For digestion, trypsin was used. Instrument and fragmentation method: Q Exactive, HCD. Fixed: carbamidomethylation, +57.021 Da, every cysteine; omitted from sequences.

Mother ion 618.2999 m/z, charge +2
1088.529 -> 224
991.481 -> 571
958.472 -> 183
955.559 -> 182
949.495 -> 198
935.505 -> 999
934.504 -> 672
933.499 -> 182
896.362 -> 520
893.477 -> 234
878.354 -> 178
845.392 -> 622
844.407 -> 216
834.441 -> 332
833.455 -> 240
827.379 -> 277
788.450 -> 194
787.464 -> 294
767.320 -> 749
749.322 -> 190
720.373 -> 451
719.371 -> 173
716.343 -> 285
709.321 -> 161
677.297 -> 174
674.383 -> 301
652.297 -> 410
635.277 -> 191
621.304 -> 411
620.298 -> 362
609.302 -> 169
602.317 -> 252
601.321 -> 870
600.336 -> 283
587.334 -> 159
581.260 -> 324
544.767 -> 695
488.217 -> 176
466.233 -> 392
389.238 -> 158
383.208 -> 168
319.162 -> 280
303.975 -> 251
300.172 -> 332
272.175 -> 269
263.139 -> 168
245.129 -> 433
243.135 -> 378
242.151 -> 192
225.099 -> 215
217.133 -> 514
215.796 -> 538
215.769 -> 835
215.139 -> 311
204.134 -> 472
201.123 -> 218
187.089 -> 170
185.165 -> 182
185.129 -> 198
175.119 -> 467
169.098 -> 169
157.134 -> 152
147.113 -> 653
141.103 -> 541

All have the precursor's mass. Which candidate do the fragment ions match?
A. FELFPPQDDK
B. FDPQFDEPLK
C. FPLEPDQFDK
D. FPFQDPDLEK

(D)

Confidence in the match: near certain
Matched peaks:
  147.113 y(1)
  217.133 a(2)
  245.129 b(2)
  389.238 y(3)
  488.217 int PFQD
  544.767 y(9)++
  601.321 y(5)
  609.302 precursor-H2O++
  635.277 b(5)
  716.343 y(6)
  827.379 y(7)-NH3
  844.407 y(7)
  991.481 y(8)
  1088.529 y(9)